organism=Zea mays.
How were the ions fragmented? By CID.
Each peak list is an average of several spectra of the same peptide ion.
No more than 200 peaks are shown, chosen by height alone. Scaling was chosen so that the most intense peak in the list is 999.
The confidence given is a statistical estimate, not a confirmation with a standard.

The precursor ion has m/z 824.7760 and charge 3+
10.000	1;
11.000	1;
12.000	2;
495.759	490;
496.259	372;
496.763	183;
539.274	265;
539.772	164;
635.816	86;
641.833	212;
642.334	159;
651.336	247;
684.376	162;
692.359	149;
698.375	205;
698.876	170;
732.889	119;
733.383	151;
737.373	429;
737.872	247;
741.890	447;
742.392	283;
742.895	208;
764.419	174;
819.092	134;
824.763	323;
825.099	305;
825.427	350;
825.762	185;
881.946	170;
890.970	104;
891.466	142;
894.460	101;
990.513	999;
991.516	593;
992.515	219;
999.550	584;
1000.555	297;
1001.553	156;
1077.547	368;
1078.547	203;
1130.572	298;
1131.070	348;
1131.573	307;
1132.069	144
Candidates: {"IVQDVHPPIPEGLSPEITDFLR": "highly likely"}
Modifications: none
Elemental formula: C113H178N28O34
Intensity explained: 95%
Bond coverage: 8 of 21
Order taken from the database: I1-V2, Q3-H6, P7-I9, P10-G12, P15-E16, T18-R22
Ion assignments: 651.336 is y(5) | 764.419 is y(6) +I | 990.513 is y(8) +PE | 495.759 is y(8)++ | 1077.547 is y(9) +S | 539.274 is y(9)++ | 737.373 is y(13)++ | 890.970 is y(16)++ +PPI | 1130.572 is y(20)++ | 692.359 is b(6) | 999.550 is b(9) +PPI | 641.833 is b(12)++ +PEG | 698.375 is b(13)++ +L | 741.890 is b(14)++ +S | 732.889 is b(14)-H2O++ | 733.383 is b(14)-NH3++ | 819.092 is precursor-NH3+++ | 824.763 is precursor+++ | 496.259 is y(8)++ M+1 | 496.763 is y(8)++ M+2 | 539.772 is y(9)++ M+1 | 642.334 is b(12)++ M+1 | 698.876 is b(13)++ M+1 | 737.872 is y(13)++ M+1 | 742.392 is b(14)++ M+1 | 742.895 is b(14)++ M+2 | 825.099 is precursor+++ M+1 | 825.427 is precursor+++ M+2 | 825.762 is precursor+++ M+3 | 891.466 is y(16)++ M+1 | 991.516 is y(8) M+1 | 992.515 is y(8) M+2 | 1000.555 is b(9) M+1 | 1001.553 is b(9) M+2 | 1078.547 is y(9) M+1 | 1131.070 is y(20)++ M+1 | 1131.573 is y(20)++ M+2 | 1132.069 is y(20)++ M+3